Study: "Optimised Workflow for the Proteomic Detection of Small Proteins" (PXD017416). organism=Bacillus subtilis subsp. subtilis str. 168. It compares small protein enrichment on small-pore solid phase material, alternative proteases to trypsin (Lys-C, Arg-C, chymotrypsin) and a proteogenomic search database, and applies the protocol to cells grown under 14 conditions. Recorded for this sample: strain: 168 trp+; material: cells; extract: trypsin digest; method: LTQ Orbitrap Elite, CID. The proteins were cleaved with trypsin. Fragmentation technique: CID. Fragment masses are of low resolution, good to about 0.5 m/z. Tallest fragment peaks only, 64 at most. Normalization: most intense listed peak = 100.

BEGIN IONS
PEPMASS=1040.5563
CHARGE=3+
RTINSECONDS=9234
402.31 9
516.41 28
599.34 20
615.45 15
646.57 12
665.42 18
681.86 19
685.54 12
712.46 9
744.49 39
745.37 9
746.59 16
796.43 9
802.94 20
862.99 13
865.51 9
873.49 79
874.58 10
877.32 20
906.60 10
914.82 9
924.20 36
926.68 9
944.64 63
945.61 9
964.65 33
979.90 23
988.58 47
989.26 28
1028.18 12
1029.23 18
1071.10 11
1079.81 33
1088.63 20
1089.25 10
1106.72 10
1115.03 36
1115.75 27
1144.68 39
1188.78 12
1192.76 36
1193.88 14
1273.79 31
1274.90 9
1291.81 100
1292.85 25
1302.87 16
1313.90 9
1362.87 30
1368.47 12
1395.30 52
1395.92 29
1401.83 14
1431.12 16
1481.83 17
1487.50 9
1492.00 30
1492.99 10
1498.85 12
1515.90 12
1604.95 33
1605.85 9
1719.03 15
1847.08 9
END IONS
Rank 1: [Carbamidomethyl]-VPTPNVSLVDLVAELNQEVTAEEVNAALK
P(correct): 35%
Could also be: other, probability 65%
Observed mass: 3118.647 Da
Peak assignments: {"y4": 402.31, "y5": 516.41, "y6": 615.45, "b12 2+": 646.57, "b6": 665.42, "y7": 744.49, "y7 M+1": 745.37, "b14 2+": 746.59, "b15 2+": 802.94, "b8": 865.51, "y8": 873.49, "y8 M+1": 874.58, "b17 2+": 924.20, "y9-H2O": 926.68, "y9": 944.64, "y9 M+1": 945.61, "b9 or y18 2+": 964.65, "b18 2+": 988.58, "b19-H2O 2+": 1029.23, "b20-H2O 2+ or b10": 1079.81, "b20 2+": 1088.63, "y11": 1144.68, "b22 2+": 1188.78, "b11": 1192.76, "b11 M+1": 1193.88, "y12": 1273.79, "y12 M+1": 1274.90, "b12": 1291.81, "b12 M+1": 1292.85, "b24 2+": 1302.87, "b13": 1362.87, "b26 2+": 1395.30, "y13": 1401.83, "b27 2+": 1431.12, "b28 2+": 1487.50, "b14": 1492.00, "b14 M+1": 1492.99, "y14-NH3": 1498.85, "y14": 1515.90, "b15": 1604.95, "b15 M+1": 1605.85, "b16": 1719.03, "b17": 1847.08}